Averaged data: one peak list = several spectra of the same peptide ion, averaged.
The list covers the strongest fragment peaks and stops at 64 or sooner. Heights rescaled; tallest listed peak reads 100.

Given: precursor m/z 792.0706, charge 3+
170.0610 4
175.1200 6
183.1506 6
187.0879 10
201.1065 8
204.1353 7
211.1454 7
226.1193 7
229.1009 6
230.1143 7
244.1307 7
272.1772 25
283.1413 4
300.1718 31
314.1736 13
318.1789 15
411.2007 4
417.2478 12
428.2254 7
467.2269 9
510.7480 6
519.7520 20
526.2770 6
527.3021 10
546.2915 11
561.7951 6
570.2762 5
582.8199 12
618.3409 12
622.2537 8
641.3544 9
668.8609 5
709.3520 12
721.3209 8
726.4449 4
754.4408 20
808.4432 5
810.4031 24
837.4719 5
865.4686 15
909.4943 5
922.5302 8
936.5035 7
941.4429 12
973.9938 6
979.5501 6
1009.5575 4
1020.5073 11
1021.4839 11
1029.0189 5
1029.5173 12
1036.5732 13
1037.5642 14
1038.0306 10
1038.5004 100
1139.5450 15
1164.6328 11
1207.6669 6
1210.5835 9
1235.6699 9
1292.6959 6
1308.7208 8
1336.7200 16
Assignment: LWQGRLPAGGQATPMTYEVNGK
Assignment confidence: confident
Next best: nothing close
Chemical formula: C105H164N30O31S | Calculated monoisotopic mass: 2373.1899 Da | Explained intensity: 78%
Assignments: 183.1506 = internal LP-CO; 201.1065 = internal PM-CO; 204.1353 = y2; 211.1454 = internal LP; 226.1193 = internal PAG; 229.1009 = internal PM; 272.1772 = a2; 283.1413 = internal PAGG; 300.1718 = b2; 318.1789 = y3; 411.2007 = b3-NH3; 417.2478 = y4; 510.7480 = y9-H2O++; 519.7520 = y9++; 546.2915 = y5; 570.2762 = y10++; 582.8199 = b11++; 618.3409 = b12++; 622.2537 = internal PMTYE; 641.3544 = b5; 668.8609 = b13++; 709.3520 = y6; 721.3209 = internal PMTYEV; 726.4449 = a6; 754.4408 = b6; 810.4031 = y7; 922.5302 = b8; 941.4429 = y8; 973.9938 = y19++; 979.5501 = b9; 1029.0189 = b19++; 1029.5173 = y20-NH3++; 1036.5732 = b10; 1037.5642 = b10 M+1; 1038.0306 = y20++; 1038.5004 = y9; 1139.5450 = y10; 1164.6328 = b11; 1207.6669 = a12; 1210.5835 = y11; 1235.6699 = b12; 1308.7208 = a13; 1336.7200 = b13

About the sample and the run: In terms of species, the sample is from Escherichia coli. Ions fragmented via HCD.